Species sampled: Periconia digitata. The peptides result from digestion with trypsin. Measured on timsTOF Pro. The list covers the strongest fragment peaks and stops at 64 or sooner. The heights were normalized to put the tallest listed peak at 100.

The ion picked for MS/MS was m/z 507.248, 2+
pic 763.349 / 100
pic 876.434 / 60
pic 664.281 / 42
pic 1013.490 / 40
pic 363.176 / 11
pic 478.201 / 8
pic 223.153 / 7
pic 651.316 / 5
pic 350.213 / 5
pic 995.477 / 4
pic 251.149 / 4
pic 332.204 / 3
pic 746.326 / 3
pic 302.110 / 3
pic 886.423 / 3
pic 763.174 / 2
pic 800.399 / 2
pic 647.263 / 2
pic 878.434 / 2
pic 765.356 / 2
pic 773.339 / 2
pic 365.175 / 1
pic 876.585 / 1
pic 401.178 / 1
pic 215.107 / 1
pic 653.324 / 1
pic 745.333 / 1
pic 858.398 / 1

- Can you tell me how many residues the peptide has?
  Its length is 8 residues.

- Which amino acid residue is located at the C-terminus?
  R, arginine.

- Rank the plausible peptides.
  1) HLVWDMGR (99%)

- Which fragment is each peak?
  763.349 y6+, 876.434 y7+, 664.281 y5+, 1013.490 prec+, 363.176 y3+, 478.201 y4+, 223.153 a2+, 651.316 b5+, 350.213 b3+, 251.149 b2+, 332.204 b3-H2O+, 746.326 y6-NH3+, 302.110 internal-WD, 647.263 y5-NH3+, 401.178 internal-VWD, 745.333 y6-H2O+

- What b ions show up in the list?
  b2, b3 and b5.